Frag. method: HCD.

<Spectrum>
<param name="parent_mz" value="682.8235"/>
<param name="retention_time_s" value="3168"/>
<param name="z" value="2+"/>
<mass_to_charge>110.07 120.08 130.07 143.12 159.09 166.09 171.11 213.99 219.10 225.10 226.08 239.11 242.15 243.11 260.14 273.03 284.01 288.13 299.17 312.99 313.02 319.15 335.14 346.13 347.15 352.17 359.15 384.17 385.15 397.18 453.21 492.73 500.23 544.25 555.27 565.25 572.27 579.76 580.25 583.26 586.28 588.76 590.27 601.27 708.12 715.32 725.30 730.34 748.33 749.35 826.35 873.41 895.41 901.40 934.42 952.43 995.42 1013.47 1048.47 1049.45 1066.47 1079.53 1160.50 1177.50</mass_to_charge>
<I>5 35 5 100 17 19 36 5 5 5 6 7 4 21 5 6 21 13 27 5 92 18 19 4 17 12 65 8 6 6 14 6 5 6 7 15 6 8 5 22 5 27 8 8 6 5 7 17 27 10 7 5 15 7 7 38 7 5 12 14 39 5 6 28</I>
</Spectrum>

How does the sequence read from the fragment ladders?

From precursor m/z 682.8235 and charge 2+, the neutral mass comes to 1363.632 Da.

The y series is read from the C-terminus and starts from water plus a proton (19.018):
y1 166.09: +147.07 = F
y2 352.17: +186.08 = W
y3 453.21: +101.04 = T
y4 590.27: +137.06 = H
y6 748.33: +158.06 = maybe A + S, or G + T; order not shown
y7 895.41: +147.08 = F
y8 952.43: +57.02 = G
y9 1066.47: +114.04 = N
Subtract the last y ion from the whole peptide (MH+): 298.17 = an unread stretch

b series, N-terminal residue first, counted from a proton (1.007):
b2 171.11: +170.10 = maybe A + V, or G + L/I; order not shown
b3 299.17: +128.06 = Q
b? 1013.47: +714.30 = an unread stretch
End of the b ladder to MH+ - H2O: 333.16 = maybe F + W; order not shown

Putting the steps together: [170.10]QNGF[158.06]HTWF. This is not a full sequence.

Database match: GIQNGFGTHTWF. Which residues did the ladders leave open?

Gap 170.10 -> GI (170.106)
Gap 158.06 -> GT (158.069)
Total: 1363.631 Da calculated, 1363.632 Da from the precursor.

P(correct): 99%
Explained peaks: imm H = 110.07; imm F = 120.08; a2 = 143.12; imm W = 159.09; y1 = 166.09; b2 = 171.11; internal TH = 239.11; internal IQ = 242.15; internal QN = 243.11; internal TW-CO = 260.14; internal TW = 288.13; b3 = 299.17; y2 = 352.17; internal GTHT = 397.18; y3 = 453.21; y4-H2O = 572.27; y10-H2O^2+ = 588.76; y4 = 590.27; y6-H2O = 730.34; y6 = 748.33; y7 = 895.41; y8-H2O = 934.42; y8 = 952.43; b10 = 1013.47; y9-H2O = 1048.47; y9-NH3 = 1049.45; y9 = 1066.47; y10-NH3 = 1177.50